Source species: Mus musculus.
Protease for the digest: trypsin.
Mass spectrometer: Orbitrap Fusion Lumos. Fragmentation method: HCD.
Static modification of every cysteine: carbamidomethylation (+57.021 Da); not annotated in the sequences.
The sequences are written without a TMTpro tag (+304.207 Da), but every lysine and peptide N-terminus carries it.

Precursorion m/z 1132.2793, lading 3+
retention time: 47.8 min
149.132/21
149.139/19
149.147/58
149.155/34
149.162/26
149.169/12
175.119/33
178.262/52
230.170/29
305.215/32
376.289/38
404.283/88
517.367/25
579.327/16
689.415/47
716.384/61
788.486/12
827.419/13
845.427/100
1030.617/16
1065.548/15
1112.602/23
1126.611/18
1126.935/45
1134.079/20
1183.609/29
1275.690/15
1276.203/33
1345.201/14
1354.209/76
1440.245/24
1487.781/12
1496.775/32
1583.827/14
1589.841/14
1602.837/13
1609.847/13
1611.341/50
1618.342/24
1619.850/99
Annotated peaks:
y7: 845.427
b1: 404.283
y6: 716.384
b4: 689.415
a1: 376.289
b17^2 isotope: 1276.203
y1: 175.119
tag ion: 305.215
b2: 517.367
precursor-NH3^3: 1126.611
y5: 579.327
b7: 1030.617
b17^2: 1275.690
y20-NH3^2: 1345.201
y7-H2O: 827.419
b5: 788.486
Candidates: {"VLGDVIEVHGKHEERQDEHGFISR": "good, 90%"}
Modifications: only the fixed ones; Formula: C136[13C]14H238N40[15N]4O45; Monoisotopic mass: 3393.8039 Da; Error: +3.6 ppm; Matched intensity: 43%; Bond coverage: 9 of 23; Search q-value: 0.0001; Source protein: Alpha-crystallin B chain (Cryab, P23927); Taxon: Mus musculus; Precursor neutral mass: 3393.816 Da; Order not shown by the fragments: G3-D4, I6-E7, V8-D17, G20-S23